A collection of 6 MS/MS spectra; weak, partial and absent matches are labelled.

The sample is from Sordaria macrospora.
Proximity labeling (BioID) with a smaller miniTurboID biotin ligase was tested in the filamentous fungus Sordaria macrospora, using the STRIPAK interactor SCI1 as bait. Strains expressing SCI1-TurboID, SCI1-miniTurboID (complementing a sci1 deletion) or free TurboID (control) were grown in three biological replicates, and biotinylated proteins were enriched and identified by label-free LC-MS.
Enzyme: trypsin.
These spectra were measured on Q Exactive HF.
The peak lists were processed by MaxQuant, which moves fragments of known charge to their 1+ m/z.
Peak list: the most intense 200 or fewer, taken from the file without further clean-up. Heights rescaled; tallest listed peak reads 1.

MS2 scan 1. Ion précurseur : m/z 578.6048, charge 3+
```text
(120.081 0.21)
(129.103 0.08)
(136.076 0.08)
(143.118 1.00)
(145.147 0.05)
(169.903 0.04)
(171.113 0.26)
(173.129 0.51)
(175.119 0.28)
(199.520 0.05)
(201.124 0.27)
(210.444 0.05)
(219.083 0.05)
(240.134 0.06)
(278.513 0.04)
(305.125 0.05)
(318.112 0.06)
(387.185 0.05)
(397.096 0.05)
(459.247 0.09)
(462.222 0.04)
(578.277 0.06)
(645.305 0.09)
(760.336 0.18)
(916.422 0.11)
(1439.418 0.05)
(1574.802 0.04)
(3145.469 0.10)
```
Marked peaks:
mz,ion
175.119,y1 +R
459.247,y3 +FH
645.305,y5 +AD
760.336,y6 +D
916.422,y8 +GV
171.113,b2 +AV
240.134,b3-H2O
143.118,a2
173.129,SL-CO internal
201.124,SL internal
318.112,ADM internal
387.185,SLAD internal
120.081,imm. F
Best candidate: AVSLADMEGVDADFHR isolated at M+1, highly likely, 90%
Matched intensity: 79%
Protein: E3 ubiquitin-protein ligase (SMACR_06117, A0A8S8ZZX6)
Residues the ladder does not order: A1-V2, S3-E8, G9-V10, A12-D13, F14-H15

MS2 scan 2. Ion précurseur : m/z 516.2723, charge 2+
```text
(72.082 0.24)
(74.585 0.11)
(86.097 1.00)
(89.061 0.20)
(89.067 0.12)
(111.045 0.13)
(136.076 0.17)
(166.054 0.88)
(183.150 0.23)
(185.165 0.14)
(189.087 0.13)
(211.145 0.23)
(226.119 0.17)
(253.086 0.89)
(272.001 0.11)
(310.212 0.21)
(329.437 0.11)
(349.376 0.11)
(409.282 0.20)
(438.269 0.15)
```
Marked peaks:
mz,ion
166.054,y1 +M[Oxidation]
253.086,y2 +S
226.119,b3 +GAP
438.269,b5 +LV
189.087,y2-CH4SO
183.150,PL-CO internal
211.145,PL internal
310.212,PLV internal
409.282,PLVV internal
72.082,imm. V
86.097,imm. L/I
Best candidate: GAPLVVIESM[Oxidation], about even, 40%

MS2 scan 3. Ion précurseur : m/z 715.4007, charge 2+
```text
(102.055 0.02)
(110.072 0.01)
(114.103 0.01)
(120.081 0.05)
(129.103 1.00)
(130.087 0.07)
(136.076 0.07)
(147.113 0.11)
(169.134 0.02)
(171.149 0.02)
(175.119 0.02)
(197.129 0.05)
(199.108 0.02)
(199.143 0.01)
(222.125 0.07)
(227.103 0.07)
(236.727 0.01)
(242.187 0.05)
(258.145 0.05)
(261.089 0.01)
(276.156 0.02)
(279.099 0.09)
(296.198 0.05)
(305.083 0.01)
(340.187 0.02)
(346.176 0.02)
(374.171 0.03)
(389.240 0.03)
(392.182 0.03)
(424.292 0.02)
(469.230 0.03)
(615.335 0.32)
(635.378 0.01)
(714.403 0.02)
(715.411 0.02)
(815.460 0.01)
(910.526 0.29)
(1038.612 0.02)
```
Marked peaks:
mz,ion
147.113,y1 +K
276.156,y2 +E
389.240,y3 +L
615.335,y5 +PE
910.526,y8 +PVV
1038.612,y9 +K
279.099,b2 +[Formyl]-YS
392.182,b3 +L
815.460,b7
129.103,y1-H2O
130.087,y1-NH3
258.145,y2-H2O
261.089,b2-H2O
374.171,b3-H2O
169.134,PV-CO internal
171.149,VV-CO internal
197.129,PV internal
199.108,PE-CO internal
199.143,VV internal
227.103,PE internal
242.187,LK internal
296.198,PVV internal
340.187,PEL internal
424.292,KPVV internal
469.230,PELE internal
635.378,PVVPEL internal
102.055,imm. E
136.076,imm. Y
Best candidate: [Formyl]-YSLKPVVPELEK, more likely than not, 80%; alternatively YS[Formyl]LKPVVPELEK, less likely, 5%
The doubt is over which residue is modified.
Protein: Phosphoglycerate kinase (SMACR_03048, A0A8S8ZW14)

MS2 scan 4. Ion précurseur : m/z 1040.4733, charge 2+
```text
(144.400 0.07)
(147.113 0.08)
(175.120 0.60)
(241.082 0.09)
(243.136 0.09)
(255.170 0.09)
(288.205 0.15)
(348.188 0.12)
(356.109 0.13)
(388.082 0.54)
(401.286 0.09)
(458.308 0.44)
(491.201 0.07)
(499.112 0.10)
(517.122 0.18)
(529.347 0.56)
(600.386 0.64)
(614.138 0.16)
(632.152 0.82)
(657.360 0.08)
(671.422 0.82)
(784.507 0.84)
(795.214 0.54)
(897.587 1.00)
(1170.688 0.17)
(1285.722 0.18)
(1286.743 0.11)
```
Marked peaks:
mz,ion
175.120,y1 +R
288.205,y2 +L
401.286,y3 +L
458.308,y4 +G
529.347,y5 +A
600.386,y6 +A
671.422,y7 +A
784.507,y8 +L
897.587,y9 +I
1170.688,y11 +C[Carbamidomethyl]I
1285.722,y12 +D
388.082,b3 +C[Pyro-carbamidomethyl]DE
517.122,b4 +E
632.152,b5 +D
795.214,b6 +Y
499.112,b4-H2O
614.138,b5-H2O
Best candidate: C[Pyro-carbamidomethyl]DEEDYDC[Carbamidomethyl]IILAAAGLLR, more likely than not, 70%

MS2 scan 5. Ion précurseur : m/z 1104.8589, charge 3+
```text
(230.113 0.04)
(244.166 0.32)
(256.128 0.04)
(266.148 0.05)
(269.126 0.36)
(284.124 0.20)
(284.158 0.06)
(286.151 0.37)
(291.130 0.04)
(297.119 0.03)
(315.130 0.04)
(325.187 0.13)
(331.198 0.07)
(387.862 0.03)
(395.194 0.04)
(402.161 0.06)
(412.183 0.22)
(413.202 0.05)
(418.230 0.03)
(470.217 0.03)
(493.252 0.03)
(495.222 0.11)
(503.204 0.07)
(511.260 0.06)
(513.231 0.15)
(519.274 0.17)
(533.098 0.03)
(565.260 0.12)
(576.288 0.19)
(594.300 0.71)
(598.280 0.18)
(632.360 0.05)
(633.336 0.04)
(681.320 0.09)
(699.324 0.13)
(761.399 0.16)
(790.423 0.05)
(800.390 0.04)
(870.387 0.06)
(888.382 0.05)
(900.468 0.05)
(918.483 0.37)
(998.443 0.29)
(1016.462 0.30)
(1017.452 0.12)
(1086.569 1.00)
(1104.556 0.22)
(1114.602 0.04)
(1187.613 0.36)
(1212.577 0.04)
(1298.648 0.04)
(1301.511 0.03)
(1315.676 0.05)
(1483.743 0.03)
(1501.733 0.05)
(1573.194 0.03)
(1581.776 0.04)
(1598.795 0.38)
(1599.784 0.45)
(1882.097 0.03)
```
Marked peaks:
mz,ion
244.166,y2 +PK
331.198,y3 +S
418.230,y4 +S
519.274,y5 +T
632.360,y6 +L
761.399,y7 +E
1086.569,y10 +PID
1187.613,y11 +T
594.300,y11^2+
1315.676,y12 +Q
1501.733,y14 +GE
1598.795,y15 +P
286.151,b2 +ER
511.260,b4 +PQ
888.382,b7 +T[Phospho]PV
1016.462,b8 +Q
1212.577,b10 +PV
1298.648,y12-NH3
1483.743,y14-H2O
1581.776,y15-NH3
269.126,b2-NH3
493.252,b4-H2O
790.423,b7-H3PO4
870.387,b7-H2O
918.483,b8-H3PO4
998.443,b8-H2O
1114.602,b10-H3PO4
598.280,b10-NH3^2+
230.113,QT internal
256.128,TPG internal
266.148,PVS-H2O internal
284.124,PGE internal
284.158,PVS internal
297.119,EGQ-H2O internal
315.130,EGQ internal
325.187,PVQ internal
402.161,SEGQ internal
412.183,PGEQ internal
413.202,PVSE internal
513.231,PGEQT internal
Best candidate: ERPQT[Phospho]PVQPVSEGQTPGEQTPIDELTSSPK, almost certain, 98%
Matched intensity: 78%
Protein: BTB domain-containing protein (SMACR_07310, A0A8S8ZHR1)
Residues the ladder does not order: E1-R2, P3-Q4, T5-V7, P9-V10, S11-T15, G17-E18, P21-D23, P29-K30

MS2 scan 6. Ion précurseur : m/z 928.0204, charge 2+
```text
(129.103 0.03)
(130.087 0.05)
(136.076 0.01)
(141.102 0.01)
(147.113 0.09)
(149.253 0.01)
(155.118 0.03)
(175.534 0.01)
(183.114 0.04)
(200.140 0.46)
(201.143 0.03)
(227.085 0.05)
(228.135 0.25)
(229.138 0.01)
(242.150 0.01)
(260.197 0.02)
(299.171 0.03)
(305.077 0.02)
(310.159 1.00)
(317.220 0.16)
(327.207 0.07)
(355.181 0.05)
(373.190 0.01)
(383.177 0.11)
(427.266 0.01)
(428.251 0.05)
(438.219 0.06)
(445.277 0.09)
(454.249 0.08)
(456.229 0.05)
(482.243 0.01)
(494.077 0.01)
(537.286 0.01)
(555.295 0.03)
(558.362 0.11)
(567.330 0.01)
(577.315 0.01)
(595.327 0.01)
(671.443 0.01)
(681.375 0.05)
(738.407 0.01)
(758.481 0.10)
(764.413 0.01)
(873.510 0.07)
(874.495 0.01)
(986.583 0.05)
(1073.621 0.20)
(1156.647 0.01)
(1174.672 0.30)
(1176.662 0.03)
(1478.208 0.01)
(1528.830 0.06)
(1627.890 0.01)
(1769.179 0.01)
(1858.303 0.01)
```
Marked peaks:
mz,ion
147.113,y1 +K
260.197,y2 +I
317.220,y3 +G
445.277,y4 +Q
558.362,y5 +L
671.443,y6 +I
758.481,y7 +S
873.510,y8 +D
986.583,y9 +L
1073.621,y10 +S
1174.672,y11 +T
1528.830,y12 +K[Biotin]
1627.890,y13 +V
228.135,b2 +NI
327.207,b3 +V
681.375,b4 +K[Biotin]
129.103,y1-H2O
130.087,y1-NH3
427.266,y4-H2O
428.251,y4-NH3
1156.647,y11-H2O
764.413,b5-H2O
200.140,a2
242.150,LQ internal
299.171,LQG internal
438.219,K[Biotin]T-H2O internal
454.249,VK[Biotin] internal
456.229,K[Biotin]T internal
537.286,VK[Biotin]T-H2O internal
555.295,VK[Biotin]T internal
567.330,IVK[Biotin] internal
201.143,a2 isotope
229.138,b2 isotope
Best candidate: NIVK[Biotin]TSLDSILQGIK, highly likely, 90%
Matched intensity: 64%
Protein: FmHP protein (SMACR_07840, A0A8S8ZLP4)
Residues the ladder does not order: N1-I2